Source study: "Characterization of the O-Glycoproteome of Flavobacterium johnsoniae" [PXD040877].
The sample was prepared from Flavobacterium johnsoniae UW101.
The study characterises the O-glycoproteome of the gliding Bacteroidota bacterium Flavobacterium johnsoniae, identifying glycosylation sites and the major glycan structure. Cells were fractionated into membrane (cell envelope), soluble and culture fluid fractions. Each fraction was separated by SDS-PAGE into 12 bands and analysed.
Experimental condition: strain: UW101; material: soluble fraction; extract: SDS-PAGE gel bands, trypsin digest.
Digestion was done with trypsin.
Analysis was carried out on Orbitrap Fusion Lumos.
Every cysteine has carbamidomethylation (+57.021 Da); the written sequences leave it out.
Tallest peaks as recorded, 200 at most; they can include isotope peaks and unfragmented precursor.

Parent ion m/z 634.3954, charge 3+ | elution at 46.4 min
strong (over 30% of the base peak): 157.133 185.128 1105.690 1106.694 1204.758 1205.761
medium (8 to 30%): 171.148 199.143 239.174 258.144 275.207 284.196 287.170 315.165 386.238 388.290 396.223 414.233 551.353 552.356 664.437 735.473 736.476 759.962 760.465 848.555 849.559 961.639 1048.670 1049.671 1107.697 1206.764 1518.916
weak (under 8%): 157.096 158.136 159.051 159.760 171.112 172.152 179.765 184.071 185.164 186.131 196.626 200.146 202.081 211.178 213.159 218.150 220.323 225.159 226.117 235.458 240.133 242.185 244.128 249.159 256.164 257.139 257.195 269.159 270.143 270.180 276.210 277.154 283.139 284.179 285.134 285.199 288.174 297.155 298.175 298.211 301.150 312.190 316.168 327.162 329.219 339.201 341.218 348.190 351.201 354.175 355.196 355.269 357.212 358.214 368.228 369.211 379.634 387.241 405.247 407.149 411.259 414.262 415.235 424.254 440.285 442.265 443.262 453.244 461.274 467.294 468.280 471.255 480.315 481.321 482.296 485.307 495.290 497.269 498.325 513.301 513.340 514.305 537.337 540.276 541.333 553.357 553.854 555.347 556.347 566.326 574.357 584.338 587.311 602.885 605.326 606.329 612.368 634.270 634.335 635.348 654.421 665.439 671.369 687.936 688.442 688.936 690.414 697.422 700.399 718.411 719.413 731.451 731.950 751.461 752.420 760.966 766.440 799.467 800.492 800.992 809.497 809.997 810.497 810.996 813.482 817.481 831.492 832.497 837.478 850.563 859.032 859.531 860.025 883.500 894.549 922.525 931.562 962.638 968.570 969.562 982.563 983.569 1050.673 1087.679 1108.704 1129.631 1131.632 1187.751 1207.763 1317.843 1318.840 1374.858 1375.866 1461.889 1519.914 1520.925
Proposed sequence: IAVVGSGLVGSLLAIYLKK (confidence 99%)
Chemical formula: C90H157N21O23
Monoisotopic mass: 1900.1761 Da
Precursor mass error: -6.2 ppm
Share of listed intensity explained: 73%
Bond coverage: 17 of 18
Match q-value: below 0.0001
From protein: Kynurenine 3-monooxygenase (kmo, A5FMP6)
Residues: 7-25
Protein's organism: Flavobacterium johnsoniae
Explained peaks: 1105.690 (y10+), 185.128 (b2+), 1106.694 (y10+ iso1), 1204.758 (y11+), 157.133 (a2+), 1205.761 (y11+ iso1), 284.196 (b3+), 551.353 (y4+), 848.555 (y7+), 171.148 (int. VV-CO), 315.165 (int. GSGL), 735.473 (y6+), 1048.670 (y9+), 1107.697 (y10+ iso2), 759.962 (y15++), 275.207 (y2+), 664.437 (y5+), 961.639 (y8+), 760.465 (y15++ iso1), 1049.671 (y9+ iso1), 849.559 (y7+ iso1), 258.144 (int. SGL), 1206.764 (y11+ iso2), 1518.916 (y15+), 552.356 (y4+ iso1), 388.290 (y3+), 199.143 (int. VV), 736.476 (y6+ iso1), 184.071 (int. GSG-H2O), 461.274 (int. LAIY), 1374.858 (y13+), 809.497 (y16++), 242.185 (int. LK), 270.180 (int. AVV), 760.966 (y15++ iso2), 809.997 (y16++ iso1), 171.112 (int. AV), 186.131 (b2+ iso1), 357.212 (int. SGLV), 602.885 (y11++), 665.439 (y5+ iso1), 731.451 (y14++), 1050.673 (y9+ iso2), 301.150 (int. VGSG), 1519.914 (y15+ iso1), 1087.679 (y10-H2O+), 348.190 (int. AIY), 1318.840 (y12+ iso1), 584.338 (b7+), 1108.704 (y10+ iso3), 850.563 (y7+ iso2), 285.199 (b3+ iso1), 859.032 (y17++), 962.638 (y8+ iso1), 556.347 (a7+), 687.936 (y13++), 158.136 (a2+ iso1), 1375.866 (y13+ iso1), 256.164 (int. VVG), 1317.843 (y12+), 859.531 (y17++ iso1), 688.442 (y13++ iso1), 240.133 (int. SGL-H2O), 185.164 (int. LV-CO), 553.357 (y4+ iso2), 800.492 (y16-H2O++), 1207.763 (y11+ iso3), 277.154 (int. IY), 213.159 (int. LV), 1520.925 (y15+ iso2), 249.159 (int. IY-CO), 316.168 (int. GSGL iso1), 405.247 (int. YLK), 566.326 (b7-H2O+), 894.549 (y18++), 697.422 (b8+), 800.992 (y16-H2O++ iso1), 244.128 (int. VGS), 157.096 (int. VG), 440.285 (b5+), 1461.889 (y14+), 810.497 (y16++ iso2), 202.081 (int. GSG), 298.211 (int. LLA), 172.152 (int. VV-CO iso1), 922.525 (b11-H2O+), 226.117 (int. VGS-H2O), 731.950 (y14++ iso1), 810.996 (y16++ iso3), 276.210 (y2+ iso1), 860.025 (y17++ iso2), 200.146 (int. VV iso1), 257.195 (y2-H2O+), 358.214 (int. SGLV iso1)